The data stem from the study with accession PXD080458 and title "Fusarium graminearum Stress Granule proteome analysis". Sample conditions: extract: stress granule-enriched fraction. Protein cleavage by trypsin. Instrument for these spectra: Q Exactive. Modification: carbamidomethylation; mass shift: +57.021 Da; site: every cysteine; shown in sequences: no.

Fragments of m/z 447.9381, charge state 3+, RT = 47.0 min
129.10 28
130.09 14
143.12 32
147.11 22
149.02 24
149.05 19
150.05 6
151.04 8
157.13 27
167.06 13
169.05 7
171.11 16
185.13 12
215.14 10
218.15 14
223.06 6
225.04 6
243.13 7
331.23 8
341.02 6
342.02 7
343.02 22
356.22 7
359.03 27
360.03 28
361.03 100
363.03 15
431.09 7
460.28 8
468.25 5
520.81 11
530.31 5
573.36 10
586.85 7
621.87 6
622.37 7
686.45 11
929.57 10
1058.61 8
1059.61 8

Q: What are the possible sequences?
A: VAIEDKLIELAK
Confidence in the match: confident, 99%

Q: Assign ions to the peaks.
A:
147.11 → y1
218.15 → y2
331.23 → y3
460.28 → y4
573.36 → y5
686.45 → y6
929.57 → y8
1058.61 → y9
621.87 → y11(2+)
171.11 → b2
129.10 → y1-18
130.09 → y1-17
520.81 → y9-18(2+)
143.12 → a2
356.22 → internal LIE
1059.61 → y9+i

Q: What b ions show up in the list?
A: b2.

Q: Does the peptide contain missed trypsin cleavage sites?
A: Yes, 1; the enzyme did not cut after K6.

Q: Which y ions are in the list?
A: y1, y2, y3, y4, y5, y6, y8, y9 and y11.

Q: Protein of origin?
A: NmrA-like domain-containing protein (MDCFG202_LOCUS449401, A0A9N8RKT1, Gibberella zeae), residues 122 to 133 (shared; other genes: 1).